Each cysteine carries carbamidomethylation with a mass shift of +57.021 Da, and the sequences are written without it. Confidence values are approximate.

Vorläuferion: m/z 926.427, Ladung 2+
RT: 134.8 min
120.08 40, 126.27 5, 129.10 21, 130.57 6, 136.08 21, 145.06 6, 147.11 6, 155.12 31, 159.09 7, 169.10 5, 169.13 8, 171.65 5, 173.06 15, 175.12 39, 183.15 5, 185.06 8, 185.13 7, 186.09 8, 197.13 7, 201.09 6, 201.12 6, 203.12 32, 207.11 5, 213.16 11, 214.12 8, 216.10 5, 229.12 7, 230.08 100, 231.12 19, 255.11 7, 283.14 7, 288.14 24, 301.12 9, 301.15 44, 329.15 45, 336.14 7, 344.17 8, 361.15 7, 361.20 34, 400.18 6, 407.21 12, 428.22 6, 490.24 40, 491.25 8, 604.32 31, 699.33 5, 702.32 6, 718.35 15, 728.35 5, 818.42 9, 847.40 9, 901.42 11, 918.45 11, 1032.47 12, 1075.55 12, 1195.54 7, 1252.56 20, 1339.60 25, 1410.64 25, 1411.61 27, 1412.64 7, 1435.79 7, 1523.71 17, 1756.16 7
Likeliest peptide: DGGVIASGYNAELDEWR - 99%
Modifications: none | Backbone bonds with an ion: 14 of 16 | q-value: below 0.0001 | Protein match: DNA mismatch repair protein MutS (mutS, B4F220) | Position in protein: 422-438 | Protein's organism: Proteus mirabilis | Stretches of unproven order: D1-G2, L13-D14
Labelled peaks: 230.08: b3, 329.15: b4, 301.15: a4, 490.24: y3, 175.12: y1, 361.20: y2, 1339.60: y11, 1410.64: y12, 136.08: immonium Y, 1252.56: y10, 1523.71: y13, 718.35: y5, 173.06: b2, 1032.47: y8, 918.45: y7, 213.16: int VI, 901.42: y7-NH3, 847.40: y6, 214.12: int GGV, 344.17: y2-NH3, 186.09: int NA, 159.09: immonium W, 185.13: int IA, 229.12: int LD, 1195.54: y9, 428.22: int NAEL, 145.06: a2, 201.12: int LD-CO, 201.09: int AE, 216.10: int ASG
Another precursor seems to contribute: VMGFIGGTSDRPAPISDKEVDAIMNR, charge 3, m/z 926.13; its peaks: 231.12: b2, 288.14: b3, 604.32: y5, 818.42: y7, 1075.55: y9

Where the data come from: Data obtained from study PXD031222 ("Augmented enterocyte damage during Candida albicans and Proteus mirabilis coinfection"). Species in the dataset: Candida albicans and Proteus mirabilis HI4320. The study asks why coinfection of enterocytes with Candida albicans and Proteus mirabilis causes more host cell damage than either microbe alone. For proteomics, P. mirabilis was grown in plain cell culture medium (KBM) or in Candida-conditioned KBM (CCM) for 5 h. Bacterial pellets (proteome) and supernatants (secretome) were analysed to compare hemolysin HpmA abundance. Proteins were subjected to digestion with trypsin. MS used: Q Exactive HF.